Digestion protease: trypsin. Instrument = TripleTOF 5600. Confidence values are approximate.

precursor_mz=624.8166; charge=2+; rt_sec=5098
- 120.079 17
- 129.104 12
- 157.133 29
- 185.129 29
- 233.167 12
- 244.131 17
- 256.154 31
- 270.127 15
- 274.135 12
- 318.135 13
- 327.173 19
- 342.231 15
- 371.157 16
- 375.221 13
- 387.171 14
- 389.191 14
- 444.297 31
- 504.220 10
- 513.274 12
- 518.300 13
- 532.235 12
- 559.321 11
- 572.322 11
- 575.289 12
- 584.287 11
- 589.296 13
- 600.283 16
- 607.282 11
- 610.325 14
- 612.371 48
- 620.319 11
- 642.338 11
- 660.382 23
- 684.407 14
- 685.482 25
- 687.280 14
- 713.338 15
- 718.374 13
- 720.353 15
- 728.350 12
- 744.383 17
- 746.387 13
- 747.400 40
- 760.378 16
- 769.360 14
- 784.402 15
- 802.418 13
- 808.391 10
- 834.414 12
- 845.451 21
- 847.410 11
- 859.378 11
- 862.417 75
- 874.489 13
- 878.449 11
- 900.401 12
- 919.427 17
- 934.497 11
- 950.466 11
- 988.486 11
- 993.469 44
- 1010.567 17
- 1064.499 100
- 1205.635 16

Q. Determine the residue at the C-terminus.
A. Arginine, written R.

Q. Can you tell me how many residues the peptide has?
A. A total of 12 residues.

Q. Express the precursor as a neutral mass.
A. 1247.619 Da; that is (m/z − 1.00728) times 2.

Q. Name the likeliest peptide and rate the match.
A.
- AIAMDSTDGLVR (prob. 99%)

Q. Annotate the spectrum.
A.
| m/z | ion |
|---|---|
| 157.133 | a2 |
| 185.129 | b2 |
| 444.297 | y4 |
| 559.321 | y5 |
| 589.296 | y11(2+) |
| 747.400 | y7 |
| 862.417 | y8 |
| 993.469 | y9 |
| 1064.499 | y10 |

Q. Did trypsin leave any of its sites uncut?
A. Zero missed sites.

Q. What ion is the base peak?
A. The peak at m/z 1064.499 comes from y10, that is, the last 10 residues (AMDSTDGLVR), charge 1+.

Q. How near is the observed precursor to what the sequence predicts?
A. Theoretical m/z 624.8163; mass error +0.5 ppm.